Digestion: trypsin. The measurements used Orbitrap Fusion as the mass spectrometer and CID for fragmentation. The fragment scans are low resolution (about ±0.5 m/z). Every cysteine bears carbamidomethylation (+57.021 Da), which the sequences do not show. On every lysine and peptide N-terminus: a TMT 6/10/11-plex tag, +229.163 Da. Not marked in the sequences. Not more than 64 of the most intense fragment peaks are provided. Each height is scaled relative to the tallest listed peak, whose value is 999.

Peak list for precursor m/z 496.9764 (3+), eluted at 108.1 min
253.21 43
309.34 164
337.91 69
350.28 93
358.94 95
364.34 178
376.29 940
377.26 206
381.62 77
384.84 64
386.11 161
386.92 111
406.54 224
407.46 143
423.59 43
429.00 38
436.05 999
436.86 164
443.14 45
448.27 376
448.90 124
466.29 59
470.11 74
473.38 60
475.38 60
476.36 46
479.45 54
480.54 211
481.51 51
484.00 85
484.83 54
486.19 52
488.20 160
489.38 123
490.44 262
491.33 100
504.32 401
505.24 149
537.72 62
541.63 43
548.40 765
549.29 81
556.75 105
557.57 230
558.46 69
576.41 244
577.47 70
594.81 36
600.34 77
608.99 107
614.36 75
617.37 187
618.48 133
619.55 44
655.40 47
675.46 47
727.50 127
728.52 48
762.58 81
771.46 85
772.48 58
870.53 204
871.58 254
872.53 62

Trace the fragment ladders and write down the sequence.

The precursor has m/z 496.9764 and charge 3+, which gives a neutral mass of 1487.907 Da.

Starting from water plus a proton (19.018), the y series reads from the C-terminus:
y1 376.29: +357.27 = K(+229.16)
y2 489.38: +113.09 = L/I
y3 576.41: +87.03 = S
y4 675.46: +99.05 = V
y5 762.58: +87.12 = S
Final y -> MH+: 726.33 = a stretch of undetermined residues

Stepping through the b ions from the N-terminus, beginning from a proton (1.007):
b ion 614.36: +613.35 = a stretch of undetermined residues
b ion 727.50: +113.14 = L/I

The steps fix <gap 613.35>LSVSLK, where a mass stands for residues that they leave open. L is written for L/I.

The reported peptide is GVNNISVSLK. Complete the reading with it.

613.35: [TMT6plex]-GVNN, 613.339 by calculation
Calculated mass 1487.908 Da; observed 1487.907 Da.

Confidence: 0.99
Peaks accounted for: 364.34 b_5++, 376.29 y_1, 377.26 y_1 isotope, 448.27 b_7-H2O++, 489.38 y_2, 548.40 b_9-H2O++, 557.57 b_9++, 576.41 y_3, 577.47 y_3 isotope, 614.36 b_4, 675.46 y_4, 727.50 b_5, 728.52 b_5 isotope, 762.58 y_5